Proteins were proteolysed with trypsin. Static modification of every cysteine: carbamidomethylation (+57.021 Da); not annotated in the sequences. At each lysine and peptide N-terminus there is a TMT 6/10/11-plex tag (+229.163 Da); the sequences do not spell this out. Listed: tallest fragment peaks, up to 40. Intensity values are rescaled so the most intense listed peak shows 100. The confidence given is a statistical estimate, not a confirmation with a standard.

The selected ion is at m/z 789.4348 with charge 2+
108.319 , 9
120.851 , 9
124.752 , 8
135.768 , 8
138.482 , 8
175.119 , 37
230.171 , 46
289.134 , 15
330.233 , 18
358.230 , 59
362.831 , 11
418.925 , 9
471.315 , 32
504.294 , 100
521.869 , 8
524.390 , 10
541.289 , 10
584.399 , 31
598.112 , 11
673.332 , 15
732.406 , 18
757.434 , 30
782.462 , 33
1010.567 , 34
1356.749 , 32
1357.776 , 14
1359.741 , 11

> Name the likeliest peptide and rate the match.
* QLLM[Oxidation]DLDVVMR | near certain, 99%

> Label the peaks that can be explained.
y1 = 175.12, intact tag = 230.17, y2-NH3 = 289.13, a1 = 330.23, b1 = 358.23, b2 = 471.32, y4 = 504.29, b3 = 584.40, y6 = 732.41, precursor-CH4SO++ = 757.43, b5-CH4SO = 782.46, b7-CH4SO = 1010.57

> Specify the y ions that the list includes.
y1, y4 and y6.

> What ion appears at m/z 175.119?
The annotation at m/z 175.119 is y1, which stands for the last residue (R), charge 1+.

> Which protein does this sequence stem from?
Dual specificity mitogen-activated protein kinase kinase 4 (MAP2K4, P45985), residues 144 to 154.

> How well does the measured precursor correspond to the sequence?
The mass error is +1.9 ppm, as the calculated m/z is 789.4333.